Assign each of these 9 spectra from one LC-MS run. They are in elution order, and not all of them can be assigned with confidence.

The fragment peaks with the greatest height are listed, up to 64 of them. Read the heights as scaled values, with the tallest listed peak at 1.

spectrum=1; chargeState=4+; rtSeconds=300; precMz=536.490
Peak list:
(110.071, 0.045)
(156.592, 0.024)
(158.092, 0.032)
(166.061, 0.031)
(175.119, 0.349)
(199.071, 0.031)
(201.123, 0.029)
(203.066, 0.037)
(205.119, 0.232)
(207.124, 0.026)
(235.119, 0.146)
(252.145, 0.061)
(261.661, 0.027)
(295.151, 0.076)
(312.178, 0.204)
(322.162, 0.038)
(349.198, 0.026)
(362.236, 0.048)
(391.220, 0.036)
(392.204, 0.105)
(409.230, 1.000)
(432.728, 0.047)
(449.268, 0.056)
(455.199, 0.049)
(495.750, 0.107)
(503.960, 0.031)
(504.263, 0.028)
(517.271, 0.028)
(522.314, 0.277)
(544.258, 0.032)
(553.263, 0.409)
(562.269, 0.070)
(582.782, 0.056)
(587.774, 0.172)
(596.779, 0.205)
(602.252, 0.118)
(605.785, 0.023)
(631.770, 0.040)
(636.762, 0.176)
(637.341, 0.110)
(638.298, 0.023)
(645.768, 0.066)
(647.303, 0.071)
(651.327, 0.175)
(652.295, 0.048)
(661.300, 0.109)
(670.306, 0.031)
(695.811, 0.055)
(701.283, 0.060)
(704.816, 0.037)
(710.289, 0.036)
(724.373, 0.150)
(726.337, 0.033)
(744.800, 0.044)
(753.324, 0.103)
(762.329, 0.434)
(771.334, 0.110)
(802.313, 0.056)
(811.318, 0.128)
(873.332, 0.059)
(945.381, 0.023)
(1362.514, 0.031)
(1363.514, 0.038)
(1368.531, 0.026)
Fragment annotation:
y3 409.230
b13-H3PO4++ 762.329
b9-H3PO4++ 553.263
y1 175.119
y4 522.314
y3++ 205.119
b10-H3PO4++ 596.779
y2 312.178
b10-H2O++ 636.762
b4 651.327
y6 724.373
internal PH 235.119
b13++ 811.318
b9++ 602.252
y5 637.341
b11-H3PO4++ 661.300
b8-H3PO4++ 495.750
y3-NH3 392.204
y2-NH3 295.151
b10++ 645.768
b11-H2O++ 701.283
b2 449.268
b13-H2O++ 802.313
b1 362.236
b6++ 432.728
Imm-H 110.071
b12-H2O++ 744.800
b12-H3PO4++ 704.816
internal SD 203.066
y3-H2O 391.220
b11++ 710.289
y1-NH3 158.092
y4++ 261.661
internal PH-CO 207.124
y2++ 156.592
Rank 1: (+304.21)-GSSDGRGS(+79.97)DSESDLPHR
Estimated confidence: very likely
Elemental formula: C75[13C]7H133N26[15N]2O37P | Share of listed intensity explained: 79% | Bonds covered: 12 of 16 | Protein match: LIM and calponin homology domains-containing protein 1 (LIMCH1, Q9UPQ0) | Position in protein: 224-240 | Order not shown by the fragments: S3-D4, G5-R6, G7-D9

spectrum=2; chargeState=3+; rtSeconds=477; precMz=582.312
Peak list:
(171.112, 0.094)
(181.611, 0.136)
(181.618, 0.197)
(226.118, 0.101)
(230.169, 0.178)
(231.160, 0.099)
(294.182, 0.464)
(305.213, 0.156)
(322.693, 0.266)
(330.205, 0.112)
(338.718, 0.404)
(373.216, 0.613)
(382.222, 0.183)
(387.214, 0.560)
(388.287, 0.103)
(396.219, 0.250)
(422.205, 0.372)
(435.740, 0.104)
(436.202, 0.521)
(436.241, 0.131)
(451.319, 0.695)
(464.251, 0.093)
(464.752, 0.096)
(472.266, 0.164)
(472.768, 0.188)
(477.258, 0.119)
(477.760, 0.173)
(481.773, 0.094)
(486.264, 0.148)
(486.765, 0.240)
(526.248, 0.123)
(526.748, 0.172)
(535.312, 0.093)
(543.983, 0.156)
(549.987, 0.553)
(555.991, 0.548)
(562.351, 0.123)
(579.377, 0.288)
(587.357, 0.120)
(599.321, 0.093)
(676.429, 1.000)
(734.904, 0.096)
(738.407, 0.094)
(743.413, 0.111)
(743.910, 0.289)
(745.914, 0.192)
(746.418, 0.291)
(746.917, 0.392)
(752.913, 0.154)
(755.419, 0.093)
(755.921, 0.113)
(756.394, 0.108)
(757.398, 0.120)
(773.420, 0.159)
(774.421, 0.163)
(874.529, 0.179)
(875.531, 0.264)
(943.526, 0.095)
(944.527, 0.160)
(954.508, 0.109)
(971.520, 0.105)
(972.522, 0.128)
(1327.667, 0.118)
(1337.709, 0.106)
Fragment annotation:
y3 676.429
y1 451.319
b5-H3PO4++ 387.214
b5++ 436.202
b3-H3PO4++ 294.182
y3++ 338.718
y2 579.377
b4-H3PO4++ 322.693
y5 874.529
b5-H3PO4 773.420
intact tag 305.213
b7-H3PO4++ 486.264
b7-H3PO4 13C 972.522
b7-H2O++ 526.248
y2-NH3 562.351
b3-H3PO4 587.357
y3-NH3++ 330.205
b7-H3PO4 971.520
b6-H3PO4++ 435.740
internal PQ 226.118
b1++ 231.160
Rank 1: (+304.21)-RGS(+79.97)GEPTPQK(+304.21)
Estimated confidence: near certain
Elemental formula: C59[13C]14H124N17[15N]4O25P | Share of listed intensity explained: 42% | Bonds covered: 5 of 9 | Protein match: Pecanex-like protein 3 (PCNX3, Q9H6A9) | Position in protein: 285-294 | Order not shown by the fragments: G2-E5, P6-T7

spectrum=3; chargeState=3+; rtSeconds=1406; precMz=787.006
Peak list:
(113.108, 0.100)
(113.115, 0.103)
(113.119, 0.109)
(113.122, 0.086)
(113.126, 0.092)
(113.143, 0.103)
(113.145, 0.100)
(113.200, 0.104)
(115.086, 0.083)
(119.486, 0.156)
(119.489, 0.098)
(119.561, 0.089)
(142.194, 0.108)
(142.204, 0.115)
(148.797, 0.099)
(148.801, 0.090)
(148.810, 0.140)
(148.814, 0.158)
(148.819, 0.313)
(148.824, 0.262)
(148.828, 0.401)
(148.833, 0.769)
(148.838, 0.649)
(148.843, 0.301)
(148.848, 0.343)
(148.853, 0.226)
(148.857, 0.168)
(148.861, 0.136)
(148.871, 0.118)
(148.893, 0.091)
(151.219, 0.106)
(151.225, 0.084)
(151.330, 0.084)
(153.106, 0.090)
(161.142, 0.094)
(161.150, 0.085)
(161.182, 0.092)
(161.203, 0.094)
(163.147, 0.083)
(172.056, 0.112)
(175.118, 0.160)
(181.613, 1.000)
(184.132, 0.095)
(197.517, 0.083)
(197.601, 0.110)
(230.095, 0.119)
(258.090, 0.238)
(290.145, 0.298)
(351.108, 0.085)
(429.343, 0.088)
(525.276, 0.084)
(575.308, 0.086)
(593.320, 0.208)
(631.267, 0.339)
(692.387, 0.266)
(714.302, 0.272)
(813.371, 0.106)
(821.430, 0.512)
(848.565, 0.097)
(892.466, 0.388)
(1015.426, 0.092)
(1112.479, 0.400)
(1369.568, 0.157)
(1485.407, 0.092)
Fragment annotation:
b6 821.430
y10-H3PO4 1112.479
b7 892.466
y5 631.267
y2 290.145
y6-H3PO4 714.302
b5 692.387
b4 593.320
y1 175.118
y12-H3PO4 1369.568
y7-H3PO4 813.371
y9-H3PO4 1015.426
b4-H2O 575.308
Rank 1: (+304.21)-GGSSVEAPC(+57.02)PSDVT(+79.97)PEDDR
Estimated confidence: near certain
Elemental formula: C86[13C]7H149N24[15N]2O41PS | Share of listed intensity explained: 27% | Bonds covered: 7 of 18 | Protein match: Uncharacterized protein KIAA1671 (KIAA1671, Q9BY89) | Position in protein: 587-605 | Order not shown by the fragments: G1-S4, P8-T14, P15-D17

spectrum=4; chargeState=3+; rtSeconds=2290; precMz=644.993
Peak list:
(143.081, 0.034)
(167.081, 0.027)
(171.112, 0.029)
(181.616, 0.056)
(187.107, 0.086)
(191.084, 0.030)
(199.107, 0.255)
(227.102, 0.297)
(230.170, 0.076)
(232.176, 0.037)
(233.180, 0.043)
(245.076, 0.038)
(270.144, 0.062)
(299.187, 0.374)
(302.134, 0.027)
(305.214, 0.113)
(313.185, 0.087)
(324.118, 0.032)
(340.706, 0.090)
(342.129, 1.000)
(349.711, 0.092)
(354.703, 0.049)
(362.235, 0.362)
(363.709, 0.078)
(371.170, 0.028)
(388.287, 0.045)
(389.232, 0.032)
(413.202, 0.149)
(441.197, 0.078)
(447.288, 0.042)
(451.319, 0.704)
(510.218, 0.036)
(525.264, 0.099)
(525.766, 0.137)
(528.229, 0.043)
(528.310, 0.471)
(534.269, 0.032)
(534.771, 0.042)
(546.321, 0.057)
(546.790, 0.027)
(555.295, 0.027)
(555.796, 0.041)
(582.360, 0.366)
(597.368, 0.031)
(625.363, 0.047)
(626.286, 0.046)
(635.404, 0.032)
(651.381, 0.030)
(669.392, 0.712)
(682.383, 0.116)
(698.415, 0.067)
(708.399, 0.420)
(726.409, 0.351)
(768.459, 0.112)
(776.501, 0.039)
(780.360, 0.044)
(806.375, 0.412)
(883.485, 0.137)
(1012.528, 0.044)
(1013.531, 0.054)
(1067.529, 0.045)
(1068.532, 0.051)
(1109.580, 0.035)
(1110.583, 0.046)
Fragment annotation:
internal PED 342.129
y3 669.392
y1 451.319
b3-H3PO4 528.310
b5-H2O 806.375
y2 582.360
b1 362.235
b5-H3PO4 726.409
internal PE 227.102
internal PT 199.107
y5 883.485
intact tag 305.214
y4 768.459
internal VS 187.107
internal PEDV 441.197
y6 13C 1013.531
b8-H3PO4 13C 1068.532
b4-H3PO4 625.363
y7 13C 1110.583
b3 626.286
b8-H3PO4 1067.529
y6 1012.528
internal PEDVS 528.229
internal ED 245.076
y7 1109.580
internal PED-H2O 324.118
y3-H2O 651.381
internal PT-CO 171.112
internal DVS 302.134
y7++ 555.295
Rank 1: (+304.21)-GPS(+79.97)PTPEDVSMK(+304.21)
Estimated confidence: near certain
Elemental formula: C68[13C]14H136N15[15N]4O29PS | Share of listed intensity explained: 70% | Bonds covered: 9 of 11 | Protein match: G2/mitotic-specific cyclin-B2 (CCNB2, O95067) | Position in protein: 90-101 | Order not shown by the fragments: P2-S3, P4-T5

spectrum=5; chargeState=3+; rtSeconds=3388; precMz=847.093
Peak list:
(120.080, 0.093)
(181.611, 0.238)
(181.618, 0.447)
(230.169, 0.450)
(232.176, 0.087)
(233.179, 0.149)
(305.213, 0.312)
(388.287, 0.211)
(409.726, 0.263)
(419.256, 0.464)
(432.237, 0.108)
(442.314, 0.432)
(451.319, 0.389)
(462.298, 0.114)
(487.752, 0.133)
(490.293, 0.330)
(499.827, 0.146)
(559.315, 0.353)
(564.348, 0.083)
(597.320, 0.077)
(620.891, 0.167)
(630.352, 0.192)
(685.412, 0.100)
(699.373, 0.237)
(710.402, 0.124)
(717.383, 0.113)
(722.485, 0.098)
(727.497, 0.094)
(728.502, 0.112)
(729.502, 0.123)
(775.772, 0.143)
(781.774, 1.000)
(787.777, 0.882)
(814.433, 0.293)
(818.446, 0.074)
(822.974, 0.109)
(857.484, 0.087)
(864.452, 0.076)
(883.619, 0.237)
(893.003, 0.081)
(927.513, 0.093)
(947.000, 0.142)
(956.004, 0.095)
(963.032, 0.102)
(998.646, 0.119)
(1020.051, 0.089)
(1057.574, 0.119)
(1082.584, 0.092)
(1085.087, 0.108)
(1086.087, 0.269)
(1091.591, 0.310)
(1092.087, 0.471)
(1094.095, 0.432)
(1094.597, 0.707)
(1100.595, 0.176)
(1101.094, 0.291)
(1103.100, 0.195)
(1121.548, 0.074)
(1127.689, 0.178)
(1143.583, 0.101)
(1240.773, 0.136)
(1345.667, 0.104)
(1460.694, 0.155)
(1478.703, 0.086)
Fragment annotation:
b1 419.256
y2++ 442.314
y1 451.319
b3-H3PO4 559.315
b2 490.293
intact tag 305.213
prec-H3PO4+++ 814.433
y2 883.619
b4-H3PO4 630.352
y4 1127.689
y5++ 620.891
y3++ 499.827
y5 1240.773
y3 998.646
a2 462.298
y8++ 822.974
y6++ 685.412
Imm-F 120.080
y9-H3PO4++ 857.484
y4++ 564.348
y10-H3PO4++ 893.003
Rank 1: (+304.21)-NAS(+79.97)AS(+79.97)FQELEDK(+304.21)K(+304.21)
Estimated confidence: near certain
Elemental formula: C86[13C]21H176N20[15N]6O39P2 | Share of listed intensity explained: 32% | Bonds covered: 9 of 12 | Protein match: DnaJ homolog subfamily C member 2 (DNAJC2, Q99543) | Position in protein: 45-57 | Order not shown by the fragments: S3-S5, F6-Q7

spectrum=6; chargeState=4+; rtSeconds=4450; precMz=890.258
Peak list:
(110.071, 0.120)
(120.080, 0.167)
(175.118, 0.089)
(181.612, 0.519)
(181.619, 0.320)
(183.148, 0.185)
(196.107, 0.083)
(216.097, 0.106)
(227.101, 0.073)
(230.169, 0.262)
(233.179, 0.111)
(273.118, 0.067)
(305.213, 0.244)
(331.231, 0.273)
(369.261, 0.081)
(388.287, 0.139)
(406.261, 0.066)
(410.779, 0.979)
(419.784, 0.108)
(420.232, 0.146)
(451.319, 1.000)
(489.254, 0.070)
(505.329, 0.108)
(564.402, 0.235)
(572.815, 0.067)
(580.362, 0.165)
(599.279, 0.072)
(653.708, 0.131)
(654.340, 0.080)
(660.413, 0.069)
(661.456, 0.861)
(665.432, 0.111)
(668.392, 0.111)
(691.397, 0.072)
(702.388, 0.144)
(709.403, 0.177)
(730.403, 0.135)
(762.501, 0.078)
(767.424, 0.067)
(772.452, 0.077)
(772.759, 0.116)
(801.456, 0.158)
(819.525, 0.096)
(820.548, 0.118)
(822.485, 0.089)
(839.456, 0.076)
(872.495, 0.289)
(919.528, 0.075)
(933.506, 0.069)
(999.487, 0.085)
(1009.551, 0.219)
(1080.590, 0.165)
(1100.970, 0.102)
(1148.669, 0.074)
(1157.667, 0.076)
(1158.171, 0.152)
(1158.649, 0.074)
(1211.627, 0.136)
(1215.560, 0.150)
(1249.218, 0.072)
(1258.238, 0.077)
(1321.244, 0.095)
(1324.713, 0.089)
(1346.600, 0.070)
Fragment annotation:
y1 451.319
b2-H3PO4++ 410.779
y3 661.456
y3++ 331.231
intact tag 305.213
y2 564.402
y19++ 1158.171
y11-NH3++ 702.388
b2-H3PO4 820.548
y5 819.525
b1++ 369.261
y4 762.501
y19+++ 772.452
internal SQG 273.118
b4++ 572.815
Rank 1: (+304.21)-K(+304.21)T(+79.97)PEVVQSTRPIIEGSISQGTPIK(+304.21)
Estimated confidence: very likely
Elemental formula: C136[13C]21H269N34[15N]6O49P | Share of listed intensity explained: 42% | Bonds covered: 8 of 23 | Protein match: Nuclear receptor corepressor 1 (NCOR1, O75376) | Position in protein: 1366-1389 | Order not shown by the fragments: T2-E4, V6-Q19

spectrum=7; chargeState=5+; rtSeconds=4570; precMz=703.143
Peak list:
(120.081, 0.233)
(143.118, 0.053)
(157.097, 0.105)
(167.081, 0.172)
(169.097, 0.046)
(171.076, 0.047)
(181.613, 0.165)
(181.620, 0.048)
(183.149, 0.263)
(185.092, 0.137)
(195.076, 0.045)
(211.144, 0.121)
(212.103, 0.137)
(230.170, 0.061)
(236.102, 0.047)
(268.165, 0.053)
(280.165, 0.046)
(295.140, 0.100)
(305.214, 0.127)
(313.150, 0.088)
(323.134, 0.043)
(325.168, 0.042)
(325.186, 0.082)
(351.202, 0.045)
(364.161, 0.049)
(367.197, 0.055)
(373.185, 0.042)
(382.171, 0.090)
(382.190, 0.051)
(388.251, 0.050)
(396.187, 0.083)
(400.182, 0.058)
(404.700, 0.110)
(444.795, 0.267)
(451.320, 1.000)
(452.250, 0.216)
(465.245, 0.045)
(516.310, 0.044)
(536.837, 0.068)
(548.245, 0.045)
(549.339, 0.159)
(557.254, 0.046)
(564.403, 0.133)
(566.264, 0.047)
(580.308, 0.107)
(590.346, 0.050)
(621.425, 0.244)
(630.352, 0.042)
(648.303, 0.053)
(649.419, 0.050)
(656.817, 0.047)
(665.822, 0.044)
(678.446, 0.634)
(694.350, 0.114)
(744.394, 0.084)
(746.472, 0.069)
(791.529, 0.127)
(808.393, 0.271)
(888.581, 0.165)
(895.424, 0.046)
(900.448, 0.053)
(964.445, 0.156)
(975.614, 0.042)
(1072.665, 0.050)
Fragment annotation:
y1 451.320
y4 678.446
b4 808.393
y6++ 444.795
internal PL-CO 183.149
y3 621.425
Imm-F 120.081
b1 452.250
internal PS-H2O 167.081
y6 888.581
b6-H3PO4 964.445
internal PS 185.092
internal PN 212.103
y2 564.403
intact tag 305.214
y5 791.529
internal PL 211.144
b3 694.350
b2 580.308
internal PS-CO 157.097
internal PNT-H2O 295.140
internal PNT 313.150
b4-CH4SO 744.394
internal PLGG 325.186
y8++ 536.837
internal SPNT 400.182
internal PLG 268.165
y8 1072.665
b5 895.424
b2-CH4SO 516.310
b3-CH4SO 630.352
y7 975.614
Rank 1: (+304.21)-M(+15.99)QNNSS(+79.97)PSISPNTSFTSDGSPSPLGGIK(+304.21)
Estimated confidence: toss-up
Could also be: (+304.21)-M(+15.99)QNNSSPSIS(+79.97)PNTSFTSDGSPSPLGGIK(+304.21) (long shot); (+304.21)-M(+15.99)QNNSSPSISPNTSFTSDGS(+79.97)PSPLGGIK(+304.21) (long shot); (+304.21)-M(+15.99)QNNSSPS(+79.97)ISPNTSFTSDGSPSPLGGIK(+304.21) (long shot)
The site of the modification is ambiguous.
Protein match: 5'-3' exoribonuclease 2 (XRN2, Q9H0D6) | Position in protein: 466-493

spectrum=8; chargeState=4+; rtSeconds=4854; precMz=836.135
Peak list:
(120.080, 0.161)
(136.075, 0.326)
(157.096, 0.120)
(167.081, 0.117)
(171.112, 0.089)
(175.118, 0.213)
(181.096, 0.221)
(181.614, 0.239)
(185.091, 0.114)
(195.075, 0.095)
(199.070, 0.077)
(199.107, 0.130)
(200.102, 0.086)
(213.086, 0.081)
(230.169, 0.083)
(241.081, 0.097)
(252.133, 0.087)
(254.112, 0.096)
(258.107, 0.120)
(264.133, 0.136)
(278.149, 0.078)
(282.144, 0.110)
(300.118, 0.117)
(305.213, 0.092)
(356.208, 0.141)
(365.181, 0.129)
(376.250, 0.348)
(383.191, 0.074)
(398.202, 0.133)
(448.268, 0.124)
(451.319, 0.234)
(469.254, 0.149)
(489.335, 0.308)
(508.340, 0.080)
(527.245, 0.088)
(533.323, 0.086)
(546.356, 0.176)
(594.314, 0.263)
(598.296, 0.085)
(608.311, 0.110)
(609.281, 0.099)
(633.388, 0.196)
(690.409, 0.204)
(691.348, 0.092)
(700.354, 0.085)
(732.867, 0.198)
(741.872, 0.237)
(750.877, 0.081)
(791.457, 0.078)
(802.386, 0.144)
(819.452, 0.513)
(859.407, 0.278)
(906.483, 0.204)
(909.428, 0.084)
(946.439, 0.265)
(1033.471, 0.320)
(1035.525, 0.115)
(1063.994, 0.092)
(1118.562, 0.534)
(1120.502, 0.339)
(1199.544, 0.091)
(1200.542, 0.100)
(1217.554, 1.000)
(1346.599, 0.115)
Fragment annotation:
y11 1217.554
b9-H3PO4 1118.562
b6 819.452
b1 376.250
y10 1120.502
y9 1033.471
b2 489.335
y7 859.407
y8 946.439
internal TP-H2O 181.096
y1 175.118
b7 906.483
b5 690.409
b4 633.388
b3 546.356
Imm-F 120.080
y3 469.254
y6 802.386
internal PPS-H2O 264.133
internal PTAQ 398.202
internal TP 199.107
internal QE 258.107
internal PS-CO 157.096
internal PS-H2O 167.081
b8 1035.525
y12 1346.599
internal PS 185.091
internal PPS 282.144
y11-H2O 13C 1200.542
y11++ 609.281
intact tag 305.213
y11-H2O 1199.544
internal IG 171.112
internal PTAQE 527.245
internal AQ 200.102
y4 598.296
a6 791.457
internal PPST 383.191
Rank 1: (+304.21)-AIGSGESET(+79.97)PPSTPTAQEPSSSGGFEFFR
Estimated confidence: very likely
Elemental formula: C136[13C]7H215N34[15N]2O54P | Share of listed intensity explained: 69% | Bonds covered: 18 of 28 | Protein match: Guanine nucleotide exchange factor subunit RIC1 (RIC1, Q4ADV7) | Position in protein: 984-1012 | Order not shown by the fragments: T9-Q17, G24-F25

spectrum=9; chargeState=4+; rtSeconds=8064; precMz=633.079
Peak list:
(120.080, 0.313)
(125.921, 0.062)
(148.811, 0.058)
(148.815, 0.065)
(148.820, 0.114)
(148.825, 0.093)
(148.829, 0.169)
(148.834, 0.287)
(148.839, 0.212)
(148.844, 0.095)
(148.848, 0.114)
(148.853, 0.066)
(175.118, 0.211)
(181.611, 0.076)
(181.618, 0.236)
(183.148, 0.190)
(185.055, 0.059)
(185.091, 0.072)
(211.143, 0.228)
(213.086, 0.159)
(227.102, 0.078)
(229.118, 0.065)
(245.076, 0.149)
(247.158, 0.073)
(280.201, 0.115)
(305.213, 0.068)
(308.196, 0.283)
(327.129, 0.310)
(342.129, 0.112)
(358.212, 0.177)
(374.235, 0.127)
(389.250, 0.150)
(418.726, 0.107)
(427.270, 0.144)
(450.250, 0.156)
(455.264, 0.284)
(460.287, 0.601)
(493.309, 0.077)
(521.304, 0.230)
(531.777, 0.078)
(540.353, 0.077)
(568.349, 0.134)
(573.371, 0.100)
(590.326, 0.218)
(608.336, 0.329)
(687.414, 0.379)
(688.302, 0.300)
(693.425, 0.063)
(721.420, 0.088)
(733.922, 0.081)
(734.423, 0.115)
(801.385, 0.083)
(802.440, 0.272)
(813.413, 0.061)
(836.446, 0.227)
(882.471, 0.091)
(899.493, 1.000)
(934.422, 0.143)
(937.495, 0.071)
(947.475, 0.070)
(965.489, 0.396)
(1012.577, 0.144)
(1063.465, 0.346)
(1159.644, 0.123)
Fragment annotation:
y8 899.493
y4 460.287
b6-H3PO4 965.489
y6 687.414
b6 1063.465
b3-H3PO4 608.336
Imm-F 120.080
internal PDN 327.129
b3-H2O 688.302
internal PPLF 455.264
internal PPL 308.196
y7 802.440
b2-H3PO4 521.304
internal PL 211.143
b5-H3PO4 836.446
y1 175.118
internal PL-CO 183.148
internal PLF 358.212
internal PD 213.086
y8++ 450.250
y3 389.250
internal DE 245.076
y9 1012.577
b5 934.422
internal PPLFI 568.349
y10 1159.644
y13++ 13C 734.423
internal DEP 342.129
y5 573.371
y8-NH3 882.471
b4-H3PO4 721.420
b4-H2O 801.385
y13++ 733.922
internal EP 227.102
internal PD-CO 185.091
intact tag 305.213
internal LD 229.118
Rank 1: (+304.21)-S(+79.97)FSLDEPPLFIPDNIATIR
Estimated confidence: near certain
Elemental formula: C107[13C]7H179N24[15N]2O36P | Share of listed intensity explained: 73% | Bonds covered: 11 of 18 | Protein match: PHD finger protein 3 (PHF3, Q92576) | Position in protein: 680-698 | Order not shown by the fragments: S1-D5, P7-L9, T17-I18

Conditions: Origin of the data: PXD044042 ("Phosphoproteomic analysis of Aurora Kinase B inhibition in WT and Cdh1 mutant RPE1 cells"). Material from Homo sapiens was analysed. The sample: strain: RPE1; material: cells; tmt mix: wild type and Cdh1 mutant, barasertib and untreated. The protease used was trypsin. MS/MS on Orbitrap Eclipse, fragmentation by HCD.